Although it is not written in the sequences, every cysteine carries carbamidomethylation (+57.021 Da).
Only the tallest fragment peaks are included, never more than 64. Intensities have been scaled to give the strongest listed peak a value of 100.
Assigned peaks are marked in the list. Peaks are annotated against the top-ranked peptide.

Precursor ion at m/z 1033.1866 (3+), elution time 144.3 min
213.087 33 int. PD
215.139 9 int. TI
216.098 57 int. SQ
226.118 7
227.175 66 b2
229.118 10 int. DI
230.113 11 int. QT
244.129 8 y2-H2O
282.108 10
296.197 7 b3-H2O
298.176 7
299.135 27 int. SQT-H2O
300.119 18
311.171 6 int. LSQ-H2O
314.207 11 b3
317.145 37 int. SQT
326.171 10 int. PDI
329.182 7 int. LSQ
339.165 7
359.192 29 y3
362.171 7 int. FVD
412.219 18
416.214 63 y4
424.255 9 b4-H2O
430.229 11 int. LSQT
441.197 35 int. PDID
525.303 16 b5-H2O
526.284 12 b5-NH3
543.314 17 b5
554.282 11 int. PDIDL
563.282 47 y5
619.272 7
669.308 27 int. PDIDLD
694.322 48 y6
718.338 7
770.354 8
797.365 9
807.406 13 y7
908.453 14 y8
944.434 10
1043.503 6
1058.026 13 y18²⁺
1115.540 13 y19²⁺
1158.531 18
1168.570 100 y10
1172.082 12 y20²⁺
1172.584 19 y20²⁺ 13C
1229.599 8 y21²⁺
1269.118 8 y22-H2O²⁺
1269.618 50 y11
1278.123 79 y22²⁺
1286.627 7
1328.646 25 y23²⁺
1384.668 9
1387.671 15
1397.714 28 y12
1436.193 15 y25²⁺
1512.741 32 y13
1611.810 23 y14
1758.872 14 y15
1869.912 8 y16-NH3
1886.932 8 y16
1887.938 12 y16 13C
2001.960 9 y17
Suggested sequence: LLSQTPDIDLDQFVDKTPYTIMFGPDK, 99%
Modified residues: none
Elemental formula: C141H217N31O45S
Calculated monoisotopic mass: 3096.5366 Da
Bond coverage: 22 of 26
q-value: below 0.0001
Protein: Calnexin (canx, A0A8C4NQV1)
Protein positions: 188-214

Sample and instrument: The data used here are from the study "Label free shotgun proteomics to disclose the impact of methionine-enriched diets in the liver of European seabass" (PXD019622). Source species: Dicentrarchus labrax. The sample: material: liver; time: 85 days of feeding. Enzyme: trypsin. Instrument: Q Exactive.